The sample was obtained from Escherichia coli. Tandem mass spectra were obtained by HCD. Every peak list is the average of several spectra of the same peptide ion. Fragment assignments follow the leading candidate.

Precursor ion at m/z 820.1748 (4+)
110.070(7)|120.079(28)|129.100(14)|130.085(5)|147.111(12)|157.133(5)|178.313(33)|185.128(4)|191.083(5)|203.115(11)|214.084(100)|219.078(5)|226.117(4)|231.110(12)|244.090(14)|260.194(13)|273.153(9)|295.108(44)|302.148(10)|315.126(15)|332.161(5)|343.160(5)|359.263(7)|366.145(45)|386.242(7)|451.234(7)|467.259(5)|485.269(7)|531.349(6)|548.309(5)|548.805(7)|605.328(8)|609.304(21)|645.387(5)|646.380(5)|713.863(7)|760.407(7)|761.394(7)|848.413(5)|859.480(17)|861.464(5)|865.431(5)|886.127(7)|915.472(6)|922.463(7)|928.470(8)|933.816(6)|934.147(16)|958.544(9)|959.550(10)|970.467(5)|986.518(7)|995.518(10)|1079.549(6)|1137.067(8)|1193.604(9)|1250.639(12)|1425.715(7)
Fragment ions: 366.145 [b3], 295.108 [b2], 120.079 [F immonium], 859.480 [y8], 934.147 [y27^3+ isotope], 129.100 [y1-H2O], 260.194 [y2], 231.110 [b2-CH4SO], 147.111 [y1], 302.148 [b3-CH4SO], 959.550 [y9 isotope], 958.544 [y9], 1193.604 [y22^2+], 605.328 [y11^2+], 1137.067 [y21^2+], 986.518 [y18^2+], 110.070 [H immonium], 359.263 [y3], 1425.715 [y13], 760.407 [y7], 922.463 [y17^2+], 933.816 [y27^3+], 531.349 [y5], 1079.549 [y20^2+], 130.085 [y1-NH3], 645.387 [y6], 157.133 [int. AL-CO], 548.309 [y10^2+], 191.083 [int. M[Oxidation]A-CO], 219.078 [int. M[Oxidation]A], 332.161 [int. M[Oxidation]AL], 185.128 [int. AL]
Likeliest peptide: FM[Oxidation]ALGSGVIIDADKGYVVTN[Deamidated]NHVVDNATVIK (prob. 0.75); alternatively FM[Oxidation]ALGSGVIIDADKGYVVTNN[Deamidated]HVVDNATVIK (prob. 0.25)
Too few site-determining ions to place the modification firmly.
Organism: Escherichia coli